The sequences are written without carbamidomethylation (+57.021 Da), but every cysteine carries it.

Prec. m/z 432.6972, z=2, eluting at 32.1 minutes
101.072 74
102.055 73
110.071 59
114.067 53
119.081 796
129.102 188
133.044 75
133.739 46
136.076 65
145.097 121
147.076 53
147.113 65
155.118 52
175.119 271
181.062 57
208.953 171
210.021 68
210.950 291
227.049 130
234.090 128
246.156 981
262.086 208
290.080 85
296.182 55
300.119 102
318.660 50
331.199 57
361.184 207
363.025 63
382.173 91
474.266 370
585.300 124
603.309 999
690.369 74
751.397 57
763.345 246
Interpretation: TCEIDAR (prob. 99%)
Elemental formula: C33H57N11O14S
Monoisotopic mass: 863.3807 Da
Precursor error: -1.0 ppm
Backbone bonds with an ion: 6 of 6
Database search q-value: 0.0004
Taxon: Saccharomyces cerevisiae
Stretches of unproven order: none
Peak annotations: y5 = 603.309, y2 = 246.156, y4 = 474.266, y1 = 175.119, y6 = 763.345, b2 = 262.086, y3 = 361.184, a2 = 234.090, y5-H2O = 585.300, y6++ = 382.173, internal-CE = 290.080, imm. C(cam) = 133.044, imm. E = 102.055

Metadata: The sample was sourced from Saccharomyces cerevisiae. Conditions of this sample: material: mitochondria. Proteins were cut into peptides with trypsin. Spectrometer: Orbitrap Exploris 480.